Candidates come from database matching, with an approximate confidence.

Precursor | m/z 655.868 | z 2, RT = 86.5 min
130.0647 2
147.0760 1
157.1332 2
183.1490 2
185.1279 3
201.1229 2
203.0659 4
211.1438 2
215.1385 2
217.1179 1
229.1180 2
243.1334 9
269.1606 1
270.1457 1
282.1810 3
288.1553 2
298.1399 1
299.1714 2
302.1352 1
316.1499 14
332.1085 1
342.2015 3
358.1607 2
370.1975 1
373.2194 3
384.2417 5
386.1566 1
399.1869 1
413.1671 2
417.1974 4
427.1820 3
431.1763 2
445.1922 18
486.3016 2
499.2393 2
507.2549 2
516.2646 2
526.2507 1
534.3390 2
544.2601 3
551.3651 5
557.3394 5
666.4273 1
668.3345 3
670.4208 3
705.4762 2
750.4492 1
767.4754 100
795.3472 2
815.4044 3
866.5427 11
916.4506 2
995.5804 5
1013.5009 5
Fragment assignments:
217.12	y2+
373.22	y3+
486.30	y4+
557.34	y5+
670.42	y6+
767.48	y7+
384.24	y7++
866.54	y8+
995.58	y9+
203.07	b2+
316.15	b3+
445.19	b4+
544.26	b5+
750.45	y7-NH3+
298.14	b3-H2O+
427.18	b4-H2O+
526.25	b5-H2O+
288.16	a3+
417.20	a4+
516.26	a5+
157.13	internal-IA-CO
183.15	internal-PI-CO
185.13	internal-IA
201.12	internal-DL-CO
211.14	internal-PI
215.14	internal-LE-CO
229.12	internal-DL
243.13	internal-LE
282.18	internal-PIA
342.20	internal-LEV
358.16	internal-DLE
551.37	internal-PIAIR
Leading candidate: SDLEVPIAIRPT, very high, 99%
Modifications: none; Chemical formula: C58H99N15O19; Bond coverage: 9 of 11; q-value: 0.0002; Measured neutral mass: 1309.721 Da

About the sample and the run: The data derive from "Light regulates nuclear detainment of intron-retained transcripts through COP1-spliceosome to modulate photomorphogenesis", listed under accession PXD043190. Sample species: Arabidopsis thaliana. Sample conditions: genotype: DCS2 overexpression (YFP tag); treatment: immunoprecipitation bait DCS2 (YFP tag). Enzymatic digestion was performed using trypsin. Recorded with HCD fragmentation (instrument: Orbitrap Fusion).